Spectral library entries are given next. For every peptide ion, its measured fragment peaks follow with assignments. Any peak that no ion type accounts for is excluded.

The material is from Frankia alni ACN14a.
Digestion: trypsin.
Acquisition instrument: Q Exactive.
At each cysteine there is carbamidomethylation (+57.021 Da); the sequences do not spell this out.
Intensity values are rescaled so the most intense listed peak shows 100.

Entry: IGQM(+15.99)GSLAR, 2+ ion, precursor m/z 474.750
84.045: 6 (imm. Q-NH3); 86.097: 100 (imm. L/I); 101.072: 21 (imm. Q); 104.053: 6 (imm. M); 112.087: 3 (imm. R-NH3); 143.118: 4 (a2); 158.093: 7 (y1-NH3); 171.113: 10 (b2); 175.119: 50 (y1); 186.088: 12 (int. GQ);
246.156: 17 (y2); 299.171: 9 (b3); 359.241: 6 (y3); 380.692: 23 (y7-H2O^2); 389.697: 3 (y7^2); 409.696: 7 (y8-NH3^2); 442.752: 3 (parent-CH4SO^2); 446.274: 5 (y4); 465.750: 6 (parent-H2O^2); 503.293: 39 (y5);
586.335: 15 (y6-CH4SO); 650.330: 23 (y6); 771.413: 17 (y8-CH4SO); 835.412: 19 (y8)
Estimated probability: 0.99

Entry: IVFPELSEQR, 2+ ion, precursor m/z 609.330
86.096: 30 (imm. L/I); 102.054: 2 (imm. E); 120.081: 43 (imm. F); 158.091: 2 (y1-NH3); 175.119: 14 (y1); 185.165: 70 (a2); 199.108: 8 (int. PE-CO); 213.160: 74 (b2); 217.133: 6 (int. FP-CO); 227.103: 17 (int. PE);
245.128: 7 (int. FP); 303.178: 14 (y2); 340.187: 5 (int. PEL); 360.228: 3 (b3); 374.171: 5 (int. FPE); 420.715: 4 (y7-H2O^2); 421.210: 2 (y7-NH3^2); 429.719: 69 (y7^2); 432.219: 3 (y3); 503.254: 19 (y8^2);
519.251: 18 (y4); 632.337: 31 (y5); 743.366: 2 (y6-H2O); 761.379: 25 (y6); 786.442: 3 (b7); 841.412: 4 (y7-NH3); 858.432: 100 (y7); 987.494: 2 (y8-H2O); 988.478: 3 (y8-NH3); 1005.500: 40 (y8);
1104.576: 4 (y9)
Estimated probability: 0.99

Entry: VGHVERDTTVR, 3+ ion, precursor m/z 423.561
110.072: 48 (imm. H); 112.088: 4 (imm. R-NH3); 129.102: 10 (a2); 157.097: 6 (b2); 158.092: 5 (y1-NH3); 167.093: 9 (int. GH-CO); 175.119: 29 (y1); 195.088: 27 (int. GH); 209.140: 5 (int. HV-CO); 237.136: 3 (int. HV);
266.163: 5 (a3); 274.187: 4 (y2); 276.147: 2 (b3-H2O); 294.156: 15 (b3); 371.532: 87 (y9^3); 374.210: 12 (y6^2); 375.235: 4 (y3); 390.539: 59 (y10^3); 417.559: 3 (parent-H2O^3); 429.727: 2 (y7-H2O^2);
430.222: 1 (y7-NH3^2); 438.730: 30 (y7^2); 476.284: 13 (y4); 479.262: 2 (y8-H2O^2); 488.265: 100 (y8^2); 500.248: 1 (int. VERD); 556.794: 26 (y9^2); 576.301: 2 (y10-H2O^2); 576.792: 6 (y10-NH3^2); 585.305: 84 (y10^2);
591.313: 4 (y5); 859.433: 4 (y7-NH3)
Estimated probability: 0.99

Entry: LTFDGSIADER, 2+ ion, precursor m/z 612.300
86.097: 100 (imm. L/I); 102.055: 6 (imm. E); 120.081: 59 (imm. F); 157.134: 12 (int. IA-CO); 173.129: 6 (int. SI-CO); 175.119: 36 (y1); 185.129: 6 (int. IA); 187.144: 47 (a2); 197.128: 11 (b2-H2O); 201.123: 8 (int. SI);
215.139: 34 (b2); 235.108: 6 (int. FD-CO); 263.103: 7 (int. FD); 304.162: 43 (y2); 490.228: 11 (y4); 603.309: 15 (y5); 690.341: 16 (y6); 747.362: 45 (y7); 862.392: 40 (y8); 1009.458: 40 (y9);
1110.508: 10 (y10)
Estimated probability: 0.99